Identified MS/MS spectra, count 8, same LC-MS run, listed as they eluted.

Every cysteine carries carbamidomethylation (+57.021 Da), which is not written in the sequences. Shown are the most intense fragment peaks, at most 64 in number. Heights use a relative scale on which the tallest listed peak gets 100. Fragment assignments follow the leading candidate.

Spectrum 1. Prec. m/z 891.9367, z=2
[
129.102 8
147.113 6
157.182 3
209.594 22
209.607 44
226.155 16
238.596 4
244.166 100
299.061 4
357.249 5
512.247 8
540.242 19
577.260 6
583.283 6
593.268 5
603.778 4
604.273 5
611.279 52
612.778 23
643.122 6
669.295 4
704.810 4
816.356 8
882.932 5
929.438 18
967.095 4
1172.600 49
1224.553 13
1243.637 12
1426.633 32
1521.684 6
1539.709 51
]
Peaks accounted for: 244.166 y2, 611.279 b6, 1539.709 b15, 1172.600 y11, 1426.633 b14, 612.778 b12++, 540.242 b5, 226.155 y2-H2O, 1224.553 b12, 1243.637 y12, 129.102 y1-H2O, 512.247 a5, 583.283 a6, 147.113 y1, 577.260 b11++, 357.249 y3, 593.268 b6-H2O, 882.932 p-H2O++, 669.295 b13-H2O++, 704.810 b14-H2O++, 603.778 b12-H2O++
Assignment: STVDHAPQTSEAMAIPK
ID confidence: strong, 90%

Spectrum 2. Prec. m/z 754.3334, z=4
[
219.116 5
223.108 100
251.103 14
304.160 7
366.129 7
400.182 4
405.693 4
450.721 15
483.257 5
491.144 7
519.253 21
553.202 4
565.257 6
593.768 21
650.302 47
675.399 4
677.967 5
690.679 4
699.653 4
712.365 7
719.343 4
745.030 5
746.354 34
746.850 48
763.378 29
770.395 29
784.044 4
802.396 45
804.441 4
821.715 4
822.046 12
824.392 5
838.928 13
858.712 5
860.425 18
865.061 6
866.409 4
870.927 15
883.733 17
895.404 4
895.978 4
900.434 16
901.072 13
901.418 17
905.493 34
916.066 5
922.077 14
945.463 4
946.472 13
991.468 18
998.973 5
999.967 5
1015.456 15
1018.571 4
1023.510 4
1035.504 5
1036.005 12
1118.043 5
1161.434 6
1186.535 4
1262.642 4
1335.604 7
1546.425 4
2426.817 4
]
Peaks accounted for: 223.108 a2, 802.396 y13++, 770.395 y13-CH4SO++, 883.733 y22+++, 870.927 y14++, 922.077 y23+++, 251.103 b2, 838.928 y14-CH4SO++, 1036.005 y17++ iso1, 822.046 y20+++ iso1, 366.129 b3, 745.030 y18+++, 1035.504 y17++, 824.392 y6, 821.715 y20+++, 690.679 y17+++
Assignment: SYDGEDDYSELHPNISRPDIYPEM[Oxidation]R
ID confidence: strong, 90%

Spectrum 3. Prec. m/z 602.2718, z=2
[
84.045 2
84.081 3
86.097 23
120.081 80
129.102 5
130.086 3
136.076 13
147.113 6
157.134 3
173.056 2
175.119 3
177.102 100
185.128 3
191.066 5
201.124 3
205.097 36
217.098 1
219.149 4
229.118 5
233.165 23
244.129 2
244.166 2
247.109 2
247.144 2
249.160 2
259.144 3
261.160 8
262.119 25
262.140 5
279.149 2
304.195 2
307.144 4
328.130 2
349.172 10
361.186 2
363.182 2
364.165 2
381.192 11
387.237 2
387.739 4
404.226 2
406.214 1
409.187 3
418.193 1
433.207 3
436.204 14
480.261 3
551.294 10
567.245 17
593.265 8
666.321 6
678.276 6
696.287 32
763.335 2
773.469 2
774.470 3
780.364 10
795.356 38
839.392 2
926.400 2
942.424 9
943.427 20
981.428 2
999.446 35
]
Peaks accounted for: 177.102 a2, 120.081 immonium F, 795.356 y7, 205.097 b2, 999.446 y9, 696.287 y6, 262.119 b3, 567.245 y5, 436.204 y4, 381.192 a4, 349.172 y3, 942.424 y8, 593.265 p-H2O++, 678.276 y6-H2O, 147.113 y1, 129.102 y1-H2O, 229.118 int. VE, 262.140 y2, 219.149 int. FV-CO, 409.187 b4, 130.086 y1-NH3, 201.124 int. VE-CO, 433.207 int. GFVE, 84.081 immonium K-NH3, 247.144 int. FV, 84.045 immonium E-H2O, 981.428 y9-H2O, 244.129 y2-H2O, 418.193 y4-H2O
Assignment: GFGFVEMSSDK
ID confidence: very strong, 99%

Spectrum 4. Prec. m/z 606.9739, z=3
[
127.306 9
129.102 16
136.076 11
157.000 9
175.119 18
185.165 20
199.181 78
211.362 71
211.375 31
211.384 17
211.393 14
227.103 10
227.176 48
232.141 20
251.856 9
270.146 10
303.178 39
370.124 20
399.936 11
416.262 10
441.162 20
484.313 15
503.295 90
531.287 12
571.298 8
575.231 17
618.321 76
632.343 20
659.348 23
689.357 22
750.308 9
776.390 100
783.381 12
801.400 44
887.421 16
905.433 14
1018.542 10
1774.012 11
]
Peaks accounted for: 776.390 y8, 503.295 y5, 199.181 a2, 618.321 y6, 227.176 b2, 801.400 b8, 303.178 y3, 689.357 y7, 232.141 y2, 175.119 y1, 887.421 y9-H2O, 484.313 b5, 905.433 y9, 783.381 b8-H2O, 416.262 y4
Assignment: IITGVDSDLESADSLAGR
ID confidence: very strong, 99%

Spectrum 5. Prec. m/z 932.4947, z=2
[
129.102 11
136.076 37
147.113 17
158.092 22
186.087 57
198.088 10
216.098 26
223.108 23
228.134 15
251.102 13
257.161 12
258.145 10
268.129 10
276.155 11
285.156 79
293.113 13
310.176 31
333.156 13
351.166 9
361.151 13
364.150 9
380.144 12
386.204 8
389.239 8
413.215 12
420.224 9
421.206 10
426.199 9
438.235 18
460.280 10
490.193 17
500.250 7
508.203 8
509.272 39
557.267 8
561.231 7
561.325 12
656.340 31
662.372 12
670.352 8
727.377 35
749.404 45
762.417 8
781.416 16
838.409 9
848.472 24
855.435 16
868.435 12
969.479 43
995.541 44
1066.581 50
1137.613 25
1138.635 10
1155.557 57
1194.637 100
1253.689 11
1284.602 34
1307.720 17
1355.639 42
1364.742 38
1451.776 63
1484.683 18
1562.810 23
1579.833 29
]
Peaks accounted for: 1194.637 y12, 285.156 b3, 1451.776 y15, 186.087 b2, 1066.581 y10, 749.404 y7, 995.541 y9, 1364.742 y14, 727.377 b8, 1579.833 y16, 1137.613 y11, 848.472 y8, 1562.810 y16-NH3, 158.092 a2, 1307.720 y13, 147.113 y1, 781.416 y16-H2O++, 228.134 int. VQ, 257.161 a3, 561.325 y5, 413.215 b4, 662.372 y6, 276.155 y2, 129.102 y1-H2O, 258.145 y2-H2O, 268.129 b3-NH3, 460.280 y4, 386.204 int. AVQS, 557.267 b6, 670.352 b7, 389.239 y3, 500.250 b5
Assignment: NAVQSGLGAAFVSTTAIEK
ID confidence: very strong, 99%
Looks chimeric with: GASYEAEWNQAFAQYK (2+), giving 216.098 b3, 310.176 y2, 438.235 y3, 508.203 b5, 509.272 y4, 656.340 y5, 855.435 y7, 969.479 y8, 1155.557 y9, 1284.602 y10, 1355.639 y11, 1484.683 y12

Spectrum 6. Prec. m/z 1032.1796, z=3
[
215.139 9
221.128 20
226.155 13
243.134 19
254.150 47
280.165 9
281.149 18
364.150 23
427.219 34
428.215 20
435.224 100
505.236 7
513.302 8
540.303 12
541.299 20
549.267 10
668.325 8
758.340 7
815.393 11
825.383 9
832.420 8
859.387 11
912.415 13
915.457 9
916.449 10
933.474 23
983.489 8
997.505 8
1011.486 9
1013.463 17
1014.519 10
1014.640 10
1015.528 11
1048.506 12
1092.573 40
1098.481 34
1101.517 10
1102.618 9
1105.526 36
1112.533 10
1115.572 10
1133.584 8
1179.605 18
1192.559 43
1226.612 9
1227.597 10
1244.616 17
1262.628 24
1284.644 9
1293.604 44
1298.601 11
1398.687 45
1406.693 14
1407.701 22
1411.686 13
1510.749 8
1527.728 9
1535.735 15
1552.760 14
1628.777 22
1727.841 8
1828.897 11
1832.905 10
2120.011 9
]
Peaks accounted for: 435.224 y4, 254.150 int. PGV, 1398.687 b27-H2O++, 1293.604 y12, 1192.559 y11, 1105.526 y10, 427.219 int. VTEP, 1262.628 b12, 933.474 b9, 1407.701 b27++, 428.215 b4, 541.299 b5, 243.134 b2, 281.149 y2, 1244.616 b12-H2O, 1535.735 y14, 1406.693 y13, 1048.506 y9, 540.303 int. PSIEL, 1015.528 b10-H2O iso1, 815.393 b8-NH3, 1115.572 b11-H2O, 549.267 y5, 1014.519 b10-H2O, 916.449 b9-NH3, 1832.905 y17, 215.139 a2, 915.457 b9-H2O, 668.325 b7-NH3, 513.302 a5, 832.420 b8, 1133.584 b11
Assignment: LEANLGSFTVTEPSIELTSGDDRINPGVY
ID confidence: very strong, 99%

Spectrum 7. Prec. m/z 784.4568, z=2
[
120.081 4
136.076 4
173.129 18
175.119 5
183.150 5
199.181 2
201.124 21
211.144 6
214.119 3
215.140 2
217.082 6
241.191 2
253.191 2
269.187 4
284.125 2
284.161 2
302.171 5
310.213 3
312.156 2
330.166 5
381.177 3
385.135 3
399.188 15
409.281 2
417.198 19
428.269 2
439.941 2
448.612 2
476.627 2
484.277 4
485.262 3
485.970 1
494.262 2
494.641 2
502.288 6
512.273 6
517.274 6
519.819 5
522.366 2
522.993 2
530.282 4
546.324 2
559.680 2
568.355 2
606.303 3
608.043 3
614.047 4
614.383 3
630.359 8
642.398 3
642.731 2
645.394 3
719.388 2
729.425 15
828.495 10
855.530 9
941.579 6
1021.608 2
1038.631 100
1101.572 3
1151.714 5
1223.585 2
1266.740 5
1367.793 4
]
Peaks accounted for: 1038.631 y9, 201.124 b2, 417.198 b4, 173.129 a2, 729.425 y6, 399.188 b4-H2O, 828.495 y7, 630.359 y5, 217.082 int. TD, 512.273 b5-H2O, 941.579 y8, 211.144 int. LP, 517.274 y4, 502.288 a5, 1266.740 y11, 1151.714 y10, 519.819 y9++, 175.119 y1, 330.166 int. LTD, 302.171 b3, 183.150 int. LP-CO, 1367.793 y12, 530.282 b5, 310.213 int. PLV, 214.119 int. VN, 215.140 int. LT, 409.281 int. PLVV, 284.161 b3-H2O, 312.156 int. LTD-H2O, 522.366 int. PLVVL, 1021.608 y9-NH3
Assignment: SLTDLPLVVLVNER
ID confidence: very strong, 99%

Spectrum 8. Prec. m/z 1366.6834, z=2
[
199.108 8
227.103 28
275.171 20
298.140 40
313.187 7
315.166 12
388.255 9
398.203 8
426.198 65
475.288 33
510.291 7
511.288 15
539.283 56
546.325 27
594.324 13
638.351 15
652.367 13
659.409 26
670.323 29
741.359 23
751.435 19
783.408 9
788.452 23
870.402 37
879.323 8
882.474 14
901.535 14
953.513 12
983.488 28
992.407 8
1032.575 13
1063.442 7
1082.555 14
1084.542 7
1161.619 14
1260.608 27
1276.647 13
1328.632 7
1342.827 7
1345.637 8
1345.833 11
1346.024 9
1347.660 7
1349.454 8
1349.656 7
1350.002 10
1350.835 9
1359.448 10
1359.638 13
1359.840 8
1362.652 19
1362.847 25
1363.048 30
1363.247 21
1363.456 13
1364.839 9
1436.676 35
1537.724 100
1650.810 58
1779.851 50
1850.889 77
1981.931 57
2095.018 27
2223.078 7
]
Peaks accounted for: 1537.724 y14, 1850.889 y17, 426.198 int. PEAQ, 1650.810 y15, 1981.931 y18, 539.283 int. PEAQL, 1779.851 y16, 298.140 int. PEA, 1436.676 y13, 475.288 y5, 670.323 int. PEAQLM, 227.103 int. PE, 1260.608 y23++, 546.325 y6, 2095.018 y19, 659.409 y7, 788.452 y8, 275.171 y3, 751.435 b7, 638.351 b6, 882.474 b8, 1082.555 b10, 1161.619 y11, 901.535 y9, 1032.575 y10, 1276.647 y12, 953.513 b9, 388.255 y4, 199.108 int. PE-CO, 2223.078 y20, 510.291 b5, 313.187 int. AQL
Assignment: LVPEAQLMAEITCDEMLELASLGAK
ID confidence: very strong, 99%

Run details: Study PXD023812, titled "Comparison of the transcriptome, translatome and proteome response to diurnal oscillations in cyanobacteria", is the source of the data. The sample comes from Synechocystis sp. PCC 6803 substr. GT-I. Sample details: strain: PCC 6803 substrain GT-I; material: cells; medium: BG-11; setting: turbidostat photobioreactor, artificial day-night light regime, 7% CO2. Proteolytic enzyme: trypsin. Instrument = Q Exactive HF; fragmentation = HCD.